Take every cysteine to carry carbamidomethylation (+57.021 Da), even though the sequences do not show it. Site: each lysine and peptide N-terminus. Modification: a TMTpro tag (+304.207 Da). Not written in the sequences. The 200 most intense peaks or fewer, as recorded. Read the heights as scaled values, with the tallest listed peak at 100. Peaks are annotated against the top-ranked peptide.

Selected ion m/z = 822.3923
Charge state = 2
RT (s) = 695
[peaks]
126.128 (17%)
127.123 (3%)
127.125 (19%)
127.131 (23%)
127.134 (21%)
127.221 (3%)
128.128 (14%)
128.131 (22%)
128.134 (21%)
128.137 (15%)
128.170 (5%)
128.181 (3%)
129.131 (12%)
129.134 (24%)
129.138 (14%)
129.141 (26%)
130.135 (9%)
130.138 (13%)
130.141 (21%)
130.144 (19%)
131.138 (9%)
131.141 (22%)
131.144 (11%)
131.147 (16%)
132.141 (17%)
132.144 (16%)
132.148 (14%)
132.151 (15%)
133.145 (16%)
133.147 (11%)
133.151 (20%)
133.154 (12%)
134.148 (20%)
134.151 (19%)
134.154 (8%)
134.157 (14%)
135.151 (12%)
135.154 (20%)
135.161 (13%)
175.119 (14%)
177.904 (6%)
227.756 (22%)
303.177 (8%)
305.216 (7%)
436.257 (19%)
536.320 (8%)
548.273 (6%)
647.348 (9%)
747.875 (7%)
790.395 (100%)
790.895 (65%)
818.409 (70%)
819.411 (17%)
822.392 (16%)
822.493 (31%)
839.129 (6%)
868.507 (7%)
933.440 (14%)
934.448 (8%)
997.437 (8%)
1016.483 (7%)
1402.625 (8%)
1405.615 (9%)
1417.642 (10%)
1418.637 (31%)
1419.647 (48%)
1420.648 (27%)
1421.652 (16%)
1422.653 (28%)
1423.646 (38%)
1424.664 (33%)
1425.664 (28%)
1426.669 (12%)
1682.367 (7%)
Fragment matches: 790.395 = precursor-CH4SO(2+); 818.409 = y8; 790.895 = precursor-CH4SO(2+) iso1; 129.141 = reporter; 129.134 = reporter; 127.131 = reporter; 128.131 = reporter; 131.141 = reporter; 130.141 = reporter; 127.134 = reporter; 128.134 = reporter; 135.154 = reporter; 134.148 = reporter; 133.151 = reporter; 130.144 = reporter; 134.151 = reporter; 127.125 = reporter; 436.257 = b1; 819.411 = y8 iso1; 132.141 = reporter; 126.128 = reporter; 132.144 = reporter; 131.147 = reporter; 133.145 = reporter; 822.392 = precursor(2+); 128.137 = reporter; 132.151 = reporter; 134.157 = reporter; 129.138 = reporter; 175.119 = y1; 933.440 = y9; 132.148 = reporter; 128.128 = reporter; 135.161 = reporter; 130.138 = reporter; 133.154 = reporter; 135.151 = reporter; 129.131 = reporter; 131.144 = reporter; 133.147 = reporter; 130.135 = reporter; 647.348 = y6; 131.138 = reporter; 134.154 = reporter; 934.448 = y9 iso1; 303.177 = y2; 997.437 = b6; 536.320 = a2; 305.216 = cleaved tag; 548.273 = y5; 127.123 = reporter
Peptide call: MQM(+15.99)DGNVSGTQR
Reliability: strong
Not ruled out: M(+15.99)QMDGNVSGTQR - very weak
Same sequence; the site is what is uncertain.
Mods: oxidation on M3
Molecular formula: C58[13C]7H111N19[15N]2O24S2
Mass error: -1.7 ppm
Matched intensity: 71%
Bonds covered: 7 of 11
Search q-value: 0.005
Protein match: Liprin-alpha-1 (PPFIA1, Q13136)
Protein positions: 1180-1191
Order not shown by the fragments: Q2-M3, G5-N6, S8-T10

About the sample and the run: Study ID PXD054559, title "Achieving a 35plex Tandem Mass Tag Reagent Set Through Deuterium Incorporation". Sample organism: Homo sapiens. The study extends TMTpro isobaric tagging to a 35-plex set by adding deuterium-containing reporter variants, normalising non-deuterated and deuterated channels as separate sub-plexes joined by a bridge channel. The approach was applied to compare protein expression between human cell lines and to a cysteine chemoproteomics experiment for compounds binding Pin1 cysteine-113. Conditions of this sample: material: cells. Proteins were proteolysed with trypsin. For these spectra the fragmentation method was HCD.